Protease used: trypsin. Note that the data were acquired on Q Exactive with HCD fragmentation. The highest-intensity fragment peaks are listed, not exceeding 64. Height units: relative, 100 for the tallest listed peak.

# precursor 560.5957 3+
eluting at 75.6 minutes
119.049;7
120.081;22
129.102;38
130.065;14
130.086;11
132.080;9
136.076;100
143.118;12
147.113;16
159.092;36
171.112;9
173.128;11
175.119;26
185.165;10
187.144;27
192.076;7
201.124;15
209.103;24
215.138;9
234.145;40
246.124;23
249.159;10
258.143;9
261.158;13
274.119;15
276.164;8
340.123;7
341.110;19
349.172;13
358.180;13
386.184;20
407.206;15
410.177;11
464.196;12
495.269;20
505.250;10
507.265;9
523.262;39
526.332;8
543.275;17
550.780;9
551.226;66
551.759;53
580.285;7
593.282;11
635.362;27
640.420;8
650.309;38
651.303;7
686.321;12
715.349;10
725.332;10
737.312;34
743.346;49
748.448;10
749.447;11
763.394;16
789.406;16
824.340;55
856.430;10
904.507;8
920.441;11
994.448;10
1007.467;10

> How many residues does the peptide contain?
It has 16 residues.

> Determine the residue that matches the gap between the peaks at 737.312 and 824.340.
For a gap of 87.028, the match is serine (S), with residue mass 87.032.

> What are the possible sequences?
AHSGGIYGLSWSDDSK
Posterior probability: 99%

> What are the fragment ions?
136.076 (immonium Y), 551.226 (y5), 824.340 (y7), 743.346 (b8), 234.145 (y2), 523.262 (b6), 129.102 (y1-H2O), 159.092 (immonium W), 737.312 (y6), 209.103 (b2), 246.124 (internal-SW-CO), 495.269 (a6), 147.113 (y1), 201.124 (internal-LS), 274.119 (internal-SW), 349.172 (y3), 143.118 (internal-GI-CO), 464.196 (y4), 686.321 (b7), 130.086 (y1-NH3), 410.177 (b5), 173.128 (internal-LS-CO), 505.250 (b6-H2O), 856.430 (b9), 994.448 (y9), 725.332 (b8-H2O), 715.349 (a8), 258.143 (internal-GLS), 171.112 (internal-GI)

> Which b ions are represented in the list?
b2, b5, b6, b7, b8 and b9.